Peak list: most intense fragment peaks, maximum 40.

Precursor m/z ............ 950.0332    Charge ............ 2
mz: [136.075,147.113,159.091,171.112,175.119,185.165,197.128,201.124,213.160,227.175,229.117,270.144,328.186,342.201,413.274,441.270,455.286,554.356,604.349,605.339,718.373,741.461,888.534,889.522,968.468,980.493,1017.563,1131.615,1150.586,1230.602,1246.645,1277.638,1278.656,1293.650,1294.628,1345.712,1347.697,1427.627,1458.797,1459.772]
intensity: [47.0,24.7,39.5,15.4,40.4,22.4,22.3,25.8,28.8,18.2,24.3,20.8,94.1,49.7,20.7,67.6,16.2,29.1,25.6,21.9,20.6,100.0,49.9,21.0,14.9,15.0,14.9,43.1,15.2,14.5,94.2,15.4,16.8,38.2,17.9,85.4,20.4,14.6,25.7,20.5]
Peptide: VLDLLVDNEFPGSVLIR
Estimated probability: 0.99
Modified residues: none | Formula: C87H143N21O26 | Monoisotopic mass: 1898.0513 Da | Explained intensity: 64% | Bond coverage: 9 of 16 | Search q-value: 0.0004 | From protein: C2 domain-containing protein (Esi_0145_0010, D8LF87) | Location: 1113-1129 | Organism: Ectocarpus siliculosus | Residues the ladder does not order: V1-L2, N8-E9, P11-I16
Labelled peaks: y1+ 175.119, a2+ 185.165, int LD-CO 201.124, b2+ 213.160, int LL 227.175, int LD 229.117, b3+ 328.186, int LDL 342.201, a4+ 413.274, b4+ 441.270, int LDLL 455.286, b5+ 554.356, y7+ 741.461, y8+ 888.534, y10+ 1131.615, y11+ 1246.645, y12+ 1345.712, y13+ 1458.797

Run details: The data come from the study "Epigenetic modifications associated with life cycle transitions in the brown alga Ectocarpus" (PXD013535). The sample was prepared from Ectocarpus siliculosus. Histones acid-extracted from isolated nuclei, TCA-precipitated, separated on 14% SDS-PAGE; bands excised and digested with trypsin/LysC (or chymotrypsin, ArgC, elastase); nanoLC-MS/MS on Q Exactive HF-X or TripleTOF 6600, Mascot search. enzyme=trypsin. The peptide ions were fragmented by HCD; the mass spectrometer was Q Exactive HF-X.